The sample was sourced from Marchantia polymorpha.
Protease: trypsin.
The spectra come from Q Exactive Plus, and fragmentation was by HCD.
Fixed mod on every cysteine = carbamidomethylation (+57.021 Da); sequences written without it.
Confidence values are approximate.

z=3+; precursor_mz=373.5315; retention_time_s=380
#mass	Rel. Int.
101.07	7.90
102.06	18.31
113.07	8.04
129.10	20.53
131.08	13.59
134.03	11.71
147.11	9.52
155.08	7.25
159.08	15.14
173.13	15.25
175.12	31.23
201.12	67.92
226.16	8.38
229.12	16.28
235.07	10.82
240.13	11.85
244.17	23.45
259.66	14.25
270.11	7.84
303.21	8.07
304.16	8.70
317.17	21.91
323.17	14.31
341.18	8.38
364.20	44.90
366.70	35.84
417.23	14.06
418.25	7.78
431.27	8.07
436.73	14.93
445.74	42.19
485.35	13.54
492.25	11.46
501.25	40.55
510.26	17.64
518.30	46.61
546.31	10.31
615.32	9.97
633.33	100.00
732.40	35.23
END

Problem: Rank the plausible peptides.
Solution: VEGTVDSQKR
Confidence: very strong
Other possibilities: n/a

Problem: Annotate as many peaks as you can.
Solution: y1 +R 175.12; y2 +K 303.21; y3 +Q 431.27; y4 +S 518.30; y4^2+ 259.66; y5 +D 633.33; y5^2+ 317.17; y6 +V 732.40; y6^2+ 366.70; y7^2+ +T 417.23; y8^2+ +G 445.74; y9^2+ +E 510.26; b2 +VE 229.12; y5-H2O 615.32; y8-H2O^2+ 436.73; y9-H2O^2+ 501.25; a2 201.12; int. GT-CO 131.08; int. GT 159.08; imm(Q) 101.07; imm(E) 102.06

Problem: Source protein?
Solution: Probable alanine--tRNA ligase, chloroplastic (AXG93_1864s1150, A0A176WPA5), residues 648 to 657; number of other genes with the same peptide: 1.